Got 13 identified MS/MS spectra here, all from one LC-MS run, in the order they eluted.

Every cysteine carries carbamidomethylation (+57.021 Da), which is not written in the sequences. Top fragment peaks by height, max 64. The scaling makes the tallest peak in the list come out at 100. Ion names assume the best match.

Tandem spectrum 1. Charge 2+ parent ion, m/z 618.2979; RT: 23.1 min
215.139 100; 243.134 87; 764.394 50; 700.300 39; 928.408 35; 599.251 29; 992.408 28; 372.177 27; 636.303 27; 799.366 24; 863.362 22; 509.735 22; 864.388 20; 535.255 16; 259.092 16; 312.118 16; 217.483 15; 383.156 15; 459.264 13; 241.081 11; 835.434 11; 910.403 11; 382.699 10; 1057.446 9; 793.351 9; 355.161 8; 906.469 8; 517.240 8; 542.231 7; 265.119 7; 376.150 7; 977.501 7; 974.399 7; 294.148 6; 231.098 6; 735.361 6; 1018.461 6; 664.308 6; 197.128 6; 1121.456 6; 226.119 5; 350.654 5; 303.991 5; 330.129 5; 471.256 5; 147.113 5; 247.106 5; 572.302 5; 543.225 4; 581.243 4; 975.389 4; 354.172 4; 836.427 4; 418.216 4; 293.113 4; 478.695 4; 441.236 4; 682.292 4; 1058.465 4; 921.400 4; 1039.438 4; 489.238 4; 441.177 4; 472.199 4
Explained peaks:
147.113: y(1)
231.098: a(2)
241.081: b(2)-H2O
259.092: b(2)
312.118: b(3)-H2O
330.129: b(3)
382.699: y(8)(2+)
383.156: b(4)-H2O
418.216: y(9)(2+)
472.199: b(5)
764.394: y(8)
835.434: y(9)
906.469: y(10)
977.501: y(11)
Peptide call: EEAAAPGGAAYTK, fairly high
Probably co-isolated: LEEYTGTM(ox)M(ox)K, charge 2, m/z 617.77; its peaks: b(2) 243.134, y(2) 294.148, b(3) 372.177, y(4) 542.231, y(5) 599.251, y(6) 700.300, y(7) 863.362, y(8) 992.408

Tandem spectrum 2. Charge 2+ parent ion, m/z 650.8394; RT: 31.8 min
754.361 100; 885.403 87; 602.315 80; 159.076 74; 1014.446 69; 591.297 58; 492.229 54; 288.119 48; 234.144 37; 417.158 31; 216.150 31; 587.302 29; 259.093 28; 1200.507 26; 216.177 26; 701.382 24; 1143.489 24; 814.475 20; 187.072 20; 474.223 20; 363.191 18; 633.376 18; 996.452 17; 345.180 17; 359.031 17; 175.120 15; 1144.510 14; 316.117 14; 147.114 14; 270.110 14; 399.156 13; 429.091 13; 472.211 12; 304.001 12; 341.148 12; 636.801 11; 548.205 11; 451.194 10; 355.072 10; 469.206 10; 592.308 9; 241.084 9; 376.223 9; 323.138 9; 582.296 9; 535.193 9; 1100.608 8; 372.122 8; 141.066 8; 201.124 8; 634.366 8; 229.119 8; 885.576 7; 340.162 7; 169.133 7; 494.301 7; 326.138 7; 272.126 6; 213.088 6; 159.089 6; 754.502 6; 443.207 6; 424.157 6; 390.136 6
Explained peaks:
147.114: y(1)
341.148: b(4)-H2O
376.223: y(3)
469.206: b(5)-H2O
582.296: b(6)-H2O
602.315: y(5)
701.382: y(6)
814.475: y(7)
1100.608: y(10)
Peptide call: EAGTQIVPETQK, fairly high
Probably co-isolated: TGEEMYVEESK, charge 2, m/z 651.28; its peaks: b(2) 159.076, b(3) 288.119, y(3) 363.191, b(5) 548.205, y(9) 1143.489

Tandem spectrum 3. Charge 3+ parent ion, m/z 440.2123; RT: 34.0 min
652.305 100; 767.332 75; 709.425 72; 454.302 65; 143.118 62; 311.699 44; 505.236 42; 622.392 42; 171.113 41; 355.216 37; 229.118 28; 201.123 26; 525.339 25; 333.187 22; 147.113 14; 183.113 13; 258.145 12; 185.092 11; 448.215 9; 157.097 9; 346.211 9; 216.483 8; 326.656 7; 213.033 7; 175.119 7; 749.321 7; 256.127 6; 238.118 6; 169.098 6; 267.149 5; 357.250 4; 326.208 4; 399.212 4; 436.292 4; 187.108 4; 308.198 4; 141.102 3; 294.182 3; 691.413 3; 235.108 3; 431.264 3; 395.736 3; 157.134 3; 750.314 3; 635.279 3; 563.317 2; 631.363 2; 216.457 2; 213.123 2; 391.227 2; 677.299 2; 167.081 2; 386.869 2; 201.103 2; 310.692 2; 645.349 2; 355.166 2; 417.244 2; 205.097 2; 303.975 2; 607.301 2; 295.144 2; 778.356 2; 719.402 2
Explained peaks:
175.119: y(1)
386.869: y(10)(3+)
399.212: y(3)
677.299: y(5)
778.356: y(6)
Peptide call: CPAVLTYDHSR, fairly high
Probably co-isolated: IDFGDSAR, charge 2, m/z 440.71; its peaks: b(2) 229.118, y(3) 333.187, y(4) 448.215, y(5) 505.236, y(6) 652.305, y(7) 767.332

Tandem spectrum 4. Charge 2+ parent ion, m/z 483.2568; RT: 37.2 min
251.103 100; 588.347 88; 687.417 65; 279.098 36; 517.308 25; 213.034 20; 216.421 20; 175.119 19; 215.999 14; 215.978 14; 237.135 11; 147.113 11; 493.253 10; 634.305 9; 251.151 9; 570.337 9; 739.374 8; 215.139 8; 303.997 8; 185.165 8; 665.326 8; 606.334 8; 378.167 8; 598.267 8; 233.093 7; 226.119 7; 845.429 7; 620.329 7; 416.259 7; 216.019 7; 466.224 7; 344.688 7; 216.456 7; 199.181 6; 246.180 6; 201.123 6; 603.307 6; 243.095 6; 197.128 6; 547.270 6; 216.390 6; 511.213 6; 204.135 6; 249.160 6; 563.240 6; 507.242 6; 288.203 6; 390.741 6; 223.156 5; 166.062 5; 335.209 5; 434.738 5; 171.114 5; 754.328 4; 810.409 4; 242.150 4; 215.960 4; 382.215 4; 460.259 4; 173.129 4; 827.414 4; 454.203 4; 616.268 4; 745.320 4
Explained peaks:
171.114: internal-VA
175.119: y(1)
242.150: internal-QL
251.103: a(2)
279.098: b(2)
288.203: y(2)
335.209: y(6)-H2O(2+)
378.167: b(3)
416.259: y(3)
517.308: y(4)
570.337: y(5)-H2O
588.347: y(5)
687.417: y(6)
Peptide call: DYVATQLR, high

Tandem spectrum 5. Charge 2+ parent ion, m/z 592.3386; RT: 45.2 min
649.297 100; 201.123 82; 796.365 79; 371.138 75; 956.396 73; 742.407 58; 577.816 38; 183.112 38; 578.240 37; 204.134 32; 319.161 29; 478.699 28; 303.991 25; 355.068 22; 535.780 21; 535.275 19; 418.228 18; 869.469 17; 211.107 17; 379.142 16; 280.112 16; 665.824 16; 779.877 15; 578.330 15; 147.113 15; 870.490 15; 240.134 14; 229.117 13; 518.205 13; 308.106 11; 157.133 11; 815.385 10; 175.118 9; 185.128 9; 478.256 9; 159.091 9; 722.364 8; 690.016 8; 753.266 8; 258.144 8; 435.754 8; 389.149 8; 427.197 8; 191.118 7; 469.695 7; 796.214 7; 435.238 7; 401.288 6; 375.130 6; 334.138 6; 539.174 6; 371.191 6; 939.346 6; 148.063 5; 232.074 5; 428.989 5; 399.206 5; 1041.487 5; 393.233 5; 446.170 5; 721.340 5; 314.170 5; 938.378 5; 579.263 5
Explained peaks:
157.133: a(2)
175.118: y(1)
185.128: b(2)
314.170: b(3)
401.288: y(3)
435.754: y(7)(2+)
742.407: y(6)
Peptide call: LAEKPEDLIR, fairly high

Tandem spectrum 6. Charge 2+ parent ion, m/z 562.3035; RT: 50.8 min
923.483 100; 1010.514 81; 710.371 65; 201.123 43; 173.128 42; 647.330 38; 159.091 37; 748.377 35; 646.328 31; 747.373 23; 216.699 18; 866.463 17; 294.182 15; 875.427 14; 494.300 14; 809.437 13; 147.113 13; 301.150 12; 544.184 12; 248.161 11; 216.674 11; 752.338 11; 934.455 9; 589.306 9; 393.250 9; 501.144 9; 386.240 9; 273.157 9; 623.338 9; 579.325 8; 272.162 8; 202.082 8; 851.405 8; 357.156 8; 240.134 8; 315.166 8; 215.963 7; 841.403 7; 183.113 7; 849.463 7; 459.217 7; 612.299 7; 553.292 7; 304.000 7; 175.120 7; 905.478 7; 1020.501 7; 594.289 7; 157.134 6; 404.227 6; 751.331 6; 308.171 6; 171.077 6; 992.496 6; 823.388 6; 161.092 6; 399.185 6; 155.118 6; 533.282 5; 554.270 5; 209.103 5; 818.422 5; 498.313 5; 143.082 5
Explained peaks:
147.113: y(1)
173.128: a(2)
183.113: b(2)-H2O
201.123: b(2)
202.082: internal-SGG
240.134: b(3)-H2O
294.182: y(2)
301.150: internal-SGGV
315.166: b(4)
393.250: y(3)
494.300: y(4)
612.299: b(7)-H2O
623.338: y(5)
710.371: y(6)
809.437: y(7)
866.463: y(8)
905.478: y(9)-H2O
923.483: y(9)
992.496: y(10)-H2O
1010.514: y(10)
Peptide call: LSGGVSETVFK, high

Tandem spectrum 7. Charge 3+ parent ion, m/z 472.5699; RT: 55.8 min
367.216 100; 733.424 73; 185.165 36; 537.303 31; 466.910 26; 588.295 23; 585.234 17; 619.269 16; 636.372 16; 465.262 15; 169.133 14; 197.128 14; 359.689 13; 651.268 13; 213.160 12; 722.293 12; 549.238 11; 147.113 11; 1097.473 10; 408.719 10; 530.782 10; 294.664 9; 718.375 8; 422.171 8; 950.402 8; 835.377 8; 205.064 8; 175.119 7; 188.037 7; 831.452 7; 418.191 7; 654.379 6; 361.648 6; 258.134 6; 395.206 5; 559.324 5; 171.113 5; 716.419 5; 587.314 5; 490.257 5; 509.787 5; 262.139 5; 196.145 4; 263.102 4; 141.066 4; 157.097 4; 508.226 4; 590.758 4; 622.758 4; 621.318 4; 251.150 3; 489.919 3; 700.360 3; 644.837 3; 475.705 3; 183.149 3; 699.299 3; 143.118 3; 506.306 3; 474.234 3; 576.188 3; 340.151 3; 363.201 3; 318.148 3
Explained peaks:
175.119: y(1)
197.128: a(2)
294.664: y(4)(2+)
340.151: b(3)
408.719: y(6)(2+)
465.262: y(7)(2+)
Peptide call: (pyro)-QLDM(ox)ILDEQRR, fairly high
Probably co-isolated: LGM(ox)FDLHYCDK, charge 3, m/z 472.21; its peaks: y(1) 147.113, b(2) 171.113, y(2) 262.139, b(3) 318.148, y(3) 422.171, y(4) 585.234, y(5) 722.293, y(6) 835.377, y(7) 950.402, y(8) 1097.473

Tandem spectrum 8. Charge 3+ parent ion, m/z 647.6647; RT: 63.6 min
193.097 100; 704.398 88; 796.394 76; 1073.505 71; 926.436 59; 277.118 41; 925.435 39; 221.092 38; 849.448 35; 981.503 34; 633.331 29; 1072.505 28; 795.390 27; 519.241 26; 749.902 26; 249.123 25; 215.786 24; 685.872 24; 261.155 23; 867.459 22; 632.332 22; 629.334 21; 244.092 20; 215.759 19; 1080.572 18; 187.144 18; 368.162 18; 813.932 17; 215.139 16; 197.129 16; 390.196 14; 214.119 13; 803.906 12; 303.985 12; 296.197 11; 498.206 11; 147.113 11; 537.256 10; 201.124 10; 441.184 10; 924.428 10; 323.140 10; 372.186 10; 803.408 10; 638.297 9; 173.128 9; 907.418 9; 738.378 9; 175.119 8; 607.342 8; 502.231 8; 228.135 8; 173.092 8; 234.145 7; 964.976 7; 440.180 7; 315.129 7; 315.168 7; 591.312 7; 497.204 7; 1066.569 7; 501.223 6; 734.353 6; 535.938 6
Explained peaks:
175.119: y(1)
244.092: b(2)
315.129: b(3)
629.334: y(12)(2+)
685.872: y(13)(2+)
749.902: y(14)(2+)
813.932: y(15)(2+)
849.448: y(16)(2+)
Peptide call: DQAQQLAAAAEEREAALR, fairly high
Probably co-isolated: GYFEYIEENK, charge 2, m/z 646.30; its peaks: y(1) 147.113, b(2) 221.092, y(2) 261.155, b(3) 368.162, y(3) 390.196, b(4) 497.204, y(4) 519.241, y(6) 795.390, y(7) 924.428

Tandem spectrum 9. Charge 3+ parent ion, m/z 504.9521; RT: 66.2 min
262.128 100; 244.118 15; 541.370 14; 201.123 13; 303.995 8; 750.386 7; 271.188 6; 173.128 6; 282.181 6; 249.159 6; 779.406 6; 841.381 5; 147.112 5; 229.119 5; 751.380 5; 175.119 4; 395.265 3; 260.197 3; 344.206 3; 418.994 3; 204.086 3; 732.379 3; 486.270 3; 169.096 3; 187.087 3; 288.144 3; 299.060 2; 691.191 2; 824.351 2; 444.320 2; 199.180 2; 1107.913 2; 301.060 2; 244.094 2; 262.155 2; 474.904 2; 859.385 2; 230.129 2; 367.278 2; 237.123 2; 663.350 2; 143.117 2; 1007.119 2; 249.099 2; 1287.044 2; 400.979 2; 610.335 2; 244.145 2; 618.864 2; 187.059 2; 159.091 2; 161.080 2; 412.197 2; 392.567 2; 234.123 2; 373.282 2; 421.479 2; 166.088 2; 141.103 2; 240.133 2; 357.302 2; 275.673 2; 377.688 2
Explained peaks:
147.112: y(1)
249.159: a(2)
260.197: y(2)
271.188: y(5)(2+)
373.282: y(3)
444.320: y(4)
541.370: y(5)
610.335: y(11)-NH3(2+)
841.381: b(7)-H2O
859.385: b(7)
Peptide call: YLQHETSIPALLK, high

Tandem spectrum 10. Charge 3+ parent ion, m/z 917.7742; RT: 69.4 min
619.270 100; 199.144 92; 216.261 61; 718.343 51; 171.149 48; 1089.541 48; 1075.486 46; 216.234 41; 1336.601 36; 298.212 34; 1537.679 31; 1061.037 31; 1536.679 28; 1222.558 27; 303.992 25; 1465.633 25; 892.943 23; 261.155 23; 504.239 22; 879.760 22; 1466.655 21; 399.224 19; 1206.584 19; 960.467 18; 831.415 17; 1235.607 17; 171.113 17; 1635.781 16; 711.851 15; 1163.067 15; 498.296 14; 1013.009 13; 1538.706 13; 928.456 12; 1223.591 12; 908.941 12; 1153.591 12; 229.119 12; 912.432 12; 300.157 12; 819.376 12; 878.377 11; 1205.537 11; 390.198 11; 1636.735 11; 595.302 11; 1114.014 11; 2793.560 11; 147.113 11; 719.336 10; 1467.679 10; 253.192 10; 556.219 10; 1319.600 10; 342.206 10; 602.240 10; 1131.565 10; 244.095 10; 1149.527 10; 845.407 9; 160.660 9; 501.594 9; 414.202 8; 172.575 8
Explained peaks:
147.113: y(1)
498.296: y(4)
556.219: b(7)-H2O
878.377: b(11)-H2O
879.760: y(25)(3+)
892.943: y(15)(2+)
928.456: y(16)(2+)
1061.037: y(19)(2+)
1089.541: y(20)(2+)
1163.067: y(21)(2+)
1206.584: y(22)(2+)
Peptide call: GGPAGSM(ox)GPPAAPSSFRPEDELEHLTK, fairly high

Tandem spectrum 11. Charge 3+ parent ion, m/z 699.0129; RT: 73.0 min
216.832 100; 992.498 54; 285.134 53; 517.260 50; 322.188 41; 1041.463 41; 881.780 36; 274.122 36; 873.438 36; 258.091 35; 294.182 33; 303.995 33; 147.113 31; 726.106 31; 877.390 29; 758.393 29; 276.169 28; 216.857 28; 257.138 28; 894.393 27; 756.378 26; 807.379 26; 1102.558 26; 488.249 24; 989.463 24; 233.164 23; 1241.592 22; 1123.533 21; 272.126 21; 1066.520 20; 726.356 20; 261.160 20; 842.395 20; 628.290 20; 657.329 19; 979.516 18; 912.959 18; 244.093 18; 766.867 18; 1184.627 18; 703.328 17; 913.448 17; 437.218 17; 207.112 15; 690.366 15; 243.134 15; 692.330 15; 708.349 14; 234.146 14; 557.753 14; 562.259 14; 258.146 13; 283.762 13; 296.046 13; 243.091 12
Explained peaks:
147.113: y(1)
234.146: y(2)
272.126: b(3)
437.218: y(8)(2+)
517.260: y(5)
628.290: y(6)-NH3
758.393: y(7)
873.438: y(8)
1123.533: b(12)
1241.592: y(12)
Peptide call: GDVPSVGLEGPDVDLQGPESK, fairly high

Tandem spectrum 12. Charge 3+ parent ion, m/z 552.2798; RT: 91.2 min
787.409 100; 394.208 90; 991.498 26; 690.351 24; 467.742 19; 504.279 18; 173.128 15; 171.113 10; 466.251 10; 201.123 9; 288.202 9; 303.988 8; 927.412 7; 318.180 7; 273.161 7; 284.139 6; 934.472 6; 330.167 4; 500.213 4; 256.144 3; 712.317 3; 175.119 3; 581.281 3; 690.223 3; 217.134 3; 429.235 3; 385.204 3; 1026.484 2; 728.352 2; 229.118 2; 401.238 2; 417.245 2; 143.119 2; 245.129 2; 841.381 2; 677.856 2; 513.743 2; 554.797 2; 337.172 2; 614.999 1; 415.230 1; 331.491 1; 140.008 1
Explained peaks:
173.128: a(2)
175.119: y(1)
201.123: b(2)
401.238: b(4)
466.251: y(4)
513.743: y(9)(2+)
581.281: y(5)
712.317: y(6)
927.412: y(8)
1026.484: y(9)
Peptide call: SIVTDLVSQMDPHGR, fairly high

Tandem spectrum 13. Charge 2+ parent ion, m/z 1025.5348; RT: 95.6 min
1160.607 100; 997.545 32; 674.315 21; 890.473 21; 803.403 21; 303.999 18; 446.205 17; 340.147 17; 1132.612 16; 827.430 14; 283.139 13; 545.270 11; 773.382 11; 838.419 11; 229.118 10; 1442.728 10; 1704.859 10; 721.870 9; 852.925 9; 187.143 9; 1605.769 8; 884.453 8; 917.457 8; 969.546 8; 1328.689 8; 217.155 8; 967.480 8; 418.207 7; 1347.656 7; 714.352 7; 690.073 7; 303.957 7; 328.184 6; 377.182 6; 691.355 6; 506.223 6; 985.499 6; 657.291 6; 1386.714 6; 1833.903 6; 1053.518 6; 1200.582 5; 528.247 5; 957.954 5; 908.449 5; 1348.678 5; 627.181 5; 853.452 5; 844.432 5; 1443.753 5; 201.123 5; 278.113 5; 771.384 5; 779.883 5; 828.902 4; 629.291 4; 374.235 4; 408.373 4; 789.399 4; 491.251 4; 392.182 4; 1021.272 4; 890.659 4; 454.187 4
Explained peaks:
201.123: internal-LD-CO
217.155: y(2)
229.118: internal-LD
278.113: internal-NY
283.139: internal-PAN
328.184: y(3)-H2O
377.182: internal-NYV
392.182: internal-YVE
491.251: internal-YVEV
506.223: internal-NYVE
545.270: internal-PANYV
674.315: internal-PANYVE
714.352: b(7)
721.870: b(14)(2+)
803.403: b(15)(2+)
827.430: b(8)
844.432: b(16)-NH3(2+)
852.925: b(16)(2+)
884.453: b(9)
890.473: y(8)
908.449: b(17)-H2O(2+)
917.457: b(17)(2+)
969.546: a(10)
997.545: b(10)
1053.518: y(9)
1132.612: a(11)
1160.607: b(11)
1328.689: b(13)
1442.728: b(14)
1704.859: b(16)
1833.903: b(17)
Peptide call: GRLDSGQLGLYPANYVEVV, high

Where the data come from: Sampled organism(s): Bos taurus. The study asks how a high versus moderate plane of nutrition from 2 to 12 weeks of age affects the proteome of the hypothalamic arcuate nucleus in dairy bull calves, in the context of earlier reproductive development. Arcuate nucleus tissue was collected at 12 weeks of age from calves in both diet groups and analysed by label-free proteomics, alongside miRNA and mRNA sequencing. The sample: material: hypothalamic arcuate nucleus. For digestion, trypsin was used. The spectra come from Q Exactive HF, and fragmentation was by HCD.